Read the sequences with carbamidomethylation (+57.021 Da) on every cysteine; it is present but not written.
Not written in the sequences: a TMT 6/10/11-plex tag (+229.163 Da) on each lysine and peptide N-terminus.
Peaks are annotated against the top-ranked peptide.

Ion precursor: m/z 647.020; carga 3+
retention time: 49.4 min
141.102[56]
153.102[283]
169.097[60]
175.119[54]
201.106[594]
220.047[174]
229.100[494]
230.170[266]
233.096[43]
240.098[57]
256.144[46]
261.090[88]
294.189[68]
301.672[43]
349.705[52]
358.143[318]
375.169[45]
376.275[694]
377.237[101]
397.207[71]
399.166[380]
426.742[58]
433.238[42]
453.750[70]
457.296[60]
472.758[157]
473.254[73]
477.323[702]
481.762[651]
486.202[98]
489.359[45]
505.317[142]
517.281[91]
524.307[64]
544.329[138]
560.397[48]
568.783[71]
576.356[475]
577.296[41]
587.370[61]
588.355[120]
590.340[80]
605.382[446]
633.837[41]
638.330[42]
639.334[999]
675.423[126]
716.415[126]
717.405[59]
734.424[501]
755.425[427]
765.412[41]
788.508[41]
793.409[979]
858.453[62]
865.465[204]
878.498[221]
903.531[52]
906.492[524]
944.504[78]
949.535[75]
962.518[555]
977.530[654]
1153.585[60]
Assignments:
ion	m/z
y1	376.28
y2	477.32
y3	605.38
y4	734.42
y5	865.47
y5++	433.24
y6	962.52
y6++	481.76
y7++	517.28
b1	377.24
b2	524.31
b3	639.33
b5	793.41
b6	906.49
b7	977.53
y3-H2O	587.37
y3-NH3	588.36
y3-H2O++	294.19
y4-H2O	716.42
y6-H2O	944.50
y6-H2O++	472.76
y6-NH3++	473.25
a5	765.41
a6	878.50
a7	949.54
AP-CO internal	141.10
AP internal	169.10
PM-CO internal	201.11
PM internal	229.10
ME-CO internal	233.10
ME internal	261.09
PME internal	358.14
PMEQ internal	486.20
cleaved tag	230.17
Ranked matches:
* FFDPGLAPMEQTK | 0.99
Elemental formula: C84[13C]8H141N17[15N]2O24S; Backbone bonds with an ion: 11 of 12; Species: Oceanidesulfovibrio marinus; Order not shown by the fragments: P4-G5
Probably mixed in: QVSPNPWDLVAEK, charge 3, m/z 647.70; its peaks: b2 457.30, y2 505.32, b3 544.33, y3 576.36, y4 675.42, b5 755.43, y5 788.51, y6 903.53, b8 1153.59

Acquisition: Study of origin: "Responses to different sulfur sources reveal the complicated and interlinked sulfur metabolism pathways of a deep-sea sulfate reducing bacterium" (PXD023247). The sample is from Oceanidesulfovibrio marinus. Cleaved with trypsin. Fragmentation: HCD; instrument: Q Exactive Plus.